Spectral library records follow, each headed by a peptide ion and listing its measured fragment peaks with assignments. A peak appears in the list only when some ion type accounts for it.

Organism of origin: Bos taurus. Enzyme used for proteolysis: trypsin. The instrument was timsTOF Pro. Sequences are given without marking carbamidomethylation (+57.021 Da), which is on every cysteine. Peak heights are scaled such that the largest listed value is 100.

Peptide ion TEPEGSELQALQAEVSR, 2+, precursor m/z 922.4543
361.222 6 y(3)
561.294 6 y(5)
601.238 3 b(6)
671.340 8 y(6)-H2O
689.352 8 y(6)
802.443 12 y(7)
843.372 5 b(8)
873.473 18 y(8)
1001.531 4 y(9)
1114.616 6 y(10)
1613.804 100 y(15)
1843.897 54 precursor
Est. probability: 0.99

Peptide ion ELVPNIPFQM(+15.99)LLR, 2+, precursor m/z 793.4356
215.135 3 a(2)
243.134 16 b(2)
325.185 22 int PNI
342.199 8 b(3)
517.294 4 y(8)++
536.269 8 b(5)-NH3
548.319 4 y(4)
649.348 3 b(6)-NH3
666.373 13 b(6)
672.370 12 y(11)++
676.373 4 y(5)
697.360 8 int PNIPFQ
823.446 5 y(6)
856.501 24 y(7)-CH4SO
920.494 100 y(7)
1147.624 7 y(9)
1180.679 9 y(10)-CH4SO
1244.676 46 y(10)
Est. probability: 0.99

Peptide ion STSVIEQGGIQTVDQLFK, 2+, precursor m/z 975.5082
258.108 7 b(3)-H2O
276.122 1 b(3)
288.152 2 int TSV
294.178 4 y(2)
329.179 2 int QTV
347.189 5 a(4)
357.174 23 b(4)-H2O
375.184 12 b(4)
407.263 2 y(3)
470.257 11 b(5)-H2O
488.269 26 b(5)
535.319 11 y(4)
589.316 3 a(6)
599.297 14 b(6)-H2O
617.305 20 b(6)
650.345 27 y(5)
727.353 12 b(7)-H2O
745.367 12 b(7)
749.414 12 y(6)
784.374 5 b(8)-H2O
788.420 1 y(14)++
802.384 10 b(8)
829.449 2 y(15)-NH3++
841.404 4 b(9)-H2O
850.462 26 y(7)
859.409 6 b(9)
872.957 4 y(16)-NH3++
881.462 5 y(16)++
944.502 5 a(10)
954.493 3 b(10)-H2O
960.514 3 y(8)-H2O
972.493 12 b(10)
978.517 26 y(8)
1091.598 5 y(9)
1100.552 5 b(11)
1148.619 12 y(10)
1205.643 38 y(11)
1282.653 2 b(13)-H2O
1316.695 2 y(12)-NH3
1333.704 15 y(12)
1462.746 21 y(13)
1575.829 5 y(14)
1674.882 6 y(15)
1761.914 10 y(16)
1950.003 100 precursor
Est. probability: 0.99